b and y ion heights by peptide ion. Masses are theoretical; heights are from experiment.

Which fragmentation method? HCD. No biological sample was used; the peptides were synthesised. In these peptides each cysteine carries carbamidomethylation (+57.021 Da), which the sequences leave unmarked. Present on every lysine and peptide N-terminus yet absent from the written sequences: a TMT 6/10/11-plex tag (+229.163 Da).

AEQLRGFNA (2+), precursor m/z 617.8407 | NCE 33
• 414.250 — 100 b5++
• 430.250 — 50 b2
• 558.308 — 50 b3
• 573.317 — 100 b8++

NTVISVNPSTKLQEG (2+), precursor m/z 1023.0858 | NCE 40
• 344.213 — 54 b1
• 445.261 — 100 b2
• 544.329 — 93 b3
• 657.413 — 52 b4
• 744.445 — 46 b5
• 800.477 — 10 b11++
• 803.482 — 14 y5
• 843.514 — 15 b6
• 904.530 — 8 y6
• 957.557 — 22 b7
• 985.570 — 4 b14++
• 991.562 — 4 y7
• 1088.615 — 26 y8
• 1202.658 — 8 y9
• 1388.758 — 4 y11

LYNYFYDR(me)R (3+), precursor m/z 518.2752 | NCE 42
• 173.121 — 100 y2++
• 175.119 — 59 y1
• 230.635 — 3 y3++
• 312.167 — 4 y4++
• 343.254 — 75 b1
• 345.236 — 17 y2
• 385.701 — 4 y5++
• 460.263 — 2 y3
• 467.233 — 15 y6++
• 506.318 — 58 b2
• 524.254 — 3 y7++
• 605.786 — 8 y8++
• 620.361 — 74 b3
• 623.326 — 2 y4
• 770.394 — 1 y5
• 783.424 — 13 b4
• 930.492 — 3 b5
• 1208.583 — 2 b7
• 1210.564 — 1 y8

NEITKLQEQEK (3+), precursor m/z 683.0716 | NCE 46
• 344.213 — 48 b1
• 376.276 — 44 y1
• 473.256 — 100 b2
• 505.318 — 21 y2
• 522.826 — 19 b5++
• 579.368 — 7 b6++
• 586.340 — 38 b3
• 633.377 — 20 y3
• 643.398 — 14 b7++
• 680.914 — 1 y7++
• 687.387 — 25 b4
• 707.919 — 4 b8++
• 731.438 — 3 y8++
• 762.419 — 16 y4
• 771.948 — 2 b9++
• 787.980 — 1 y9++
• 836.470 — 1 b10++
• 852.501 — 1 y10++
• 890.478 — 17 y5
• 1003.562 — 15 y6
• 1044.645 — 3 b5
• 1157.729 — 2 b6

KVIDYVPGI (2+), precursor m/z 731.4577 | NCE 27
• 286.176 — 64 y3
• 385.245 — 2 y4
• 457.807 — 13 b4++
• 539.339 — 17 b5++
• 588.873 — 100 b6++
• 637.400 — 4 b7++
• 665.910 — 4 b8++
• 914.608 — 2 b4
• 1077.671 — 4 b5
• 1176.739 — 22 b6

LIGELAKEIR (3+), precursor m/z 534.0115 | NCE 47
• 175.119 — 84 y1
• 288.203 — 100 y2
• 343.254 — 73 b1
• 456.338 — 27 b2
• 479.816 — 8 y6++
• 513.360 — 34 b3
• 572.848 — 11 y8++
• 592.394 — 21 b7++
• 629.390 — 16 y9++
• 642.402 — 71 b4
• 656.916 — 11 b8++
• 755.486 — 22 b5
• 826.524 — 15 b6
• 845.541 — 12 y5
• 958.625 — 7 y6
• 1144.689 — 16 y8
• 1257.773 — 6 y9

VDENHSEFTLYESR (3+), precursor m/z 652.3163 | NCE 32
• 175.119 — 25 y1
• 262.151 — 54 y2
• 329.239 — 6 b1
• 391.194 — 9 y3
• 412.709 — 50 b5++
• 444.266 — 24 b2
• 456.225 — 52 b6++
• 520.746 — 43 b7++
• 554.257 — 26 y4
• 573.308 — 26 b3
• 594.280 — 25 b8++
• 634.799 — 10 y10++
• 644.804 — 10 b9++
• 667.341 — 23 y5
• 687.351 — 100 b4
• 768.389 — 48 y6
• 824.410 — 9 b5
• 847.399 — 5 b12++
• 915.457 — 59 y7
• 1044.500 — 51 y8
• 1131.532 — 64 y9

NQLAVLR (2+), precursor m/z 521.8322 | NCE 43
• 175.119 — 100 y1
• 288.203 — 10 y2
• 344.213 — 23 b1
• 387.271 — 6 y3
• 458.309 — 11 y4
• 472.272 — 67 b2
• 571.393 — 10 y5
• 585.356 — 54 b3
• 656.393 — 95 b4
• 699.451 — 9 y6
• 755.461 — 30 b5

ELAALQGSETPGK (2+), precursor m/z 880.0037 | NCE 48
• 359.213 — 100 b1
• 376.276 — 20 y1
• 433.297 — 9 y2
• 472.297 — 69 b2
• 530.350 — 49 y3
• 543.334 — 78 b3
• 614.371 — 50 b4
• 631.398 — 8 y4
• 727.455 — 11 b5
• 760.440 — 2 y5
• 847.472 — 2 y6
• 855.514 — 5 b6
• 904.494 — 3 y7
• 912.535 — 2 b7

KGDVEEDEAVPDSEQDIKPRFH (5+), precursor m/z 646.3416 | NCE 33
• 156.077 — 16 y1
• 294.218 — 2 b1++
• 303.145 — 4 y2
• 380.242 — 34 b3++
• 429.776 — 8 b4++
• 457.282 — 3 y5++
• 459.246 — 4 y3
• 494.297 — 21 b5++
• 513.824 — 17 y6++
• 556.299 — 13 y4
• 558.819 — 16 b6++
• 566.632 — 3 y12+++
• 571.338 — 4 y7++
• 616.332 — 100 b7++
• 635.367 — 6 y8++
• 680.853 — 86 b8++
• 699.888 — 3 y9++
• 716.372 — 49 b9++
• 743.404 — 17 y10++
• 759.477 — 4 b3
• 765.906 — 3 b10++
• 800.918 — 9 y11++
• 849.444 — 24 y12++
• 913.557 — 3 y5
• 1026.641 — 2 y6
• 1141.668 — 2 y7
• 1231.657 — 1 b7

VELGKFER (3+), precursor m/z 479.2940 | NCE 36
• 175.119 — 100 y1
• 226.119 — 2 y3++
• 304.162 — 5 y2
• 329.239 — 20 b1
• 404.748 — 1 y4++
• 433.258 — 6 y5++
• 451.230 — 4 y3
• 458.281 — 41 b2
• 489.800 — 30 y6++
• 493.326 — 67 b5++
• 554.322 — 23 y7++
• 566.860 — 29 b6++
• 571.365 — 7 b3
• 628.387 — 5 b4
• 631.381 — 56 b7++
• 865.509 — 4 y5
• 978.593 — 4 y6
• 1107.636 — 10 y7

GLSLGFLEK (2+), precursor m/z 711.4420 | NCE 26
• 287.192 — 22 b1
• 376.276 — 100 y1
• 400.276 — 67 b2
• 487.308 — 53 b3
• 505.318 — 42 y2
• 600.392 — 79 b4
• 618.402 — 34 y3
• 657.413 — 31 b5
• 765.471 — 29 y4
• 804.482 — 31 b6
• 822.492 — 90 y5
• 917.566 — 31 b7
• 935.576 — 35 y6
• 1022.608 — 55 y7
• 1046.608 — 60 b8
• 1135.692 — 18 y8

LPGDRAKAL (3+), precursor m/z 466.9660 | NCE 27
• 132.102 — 4 y1
• 203.139 — 8 y2
• 343.254 — 21 b1
• 384.732 — 23 b5++
• 394.271 — 100 y5++
• 420.250 — 1 b6++
• 497.328 — 3 b3
• 528.822 — 31 y8++
• 560.397 — 4 y3
• 612.355 — 18 b4
• 631.434 — 6 y4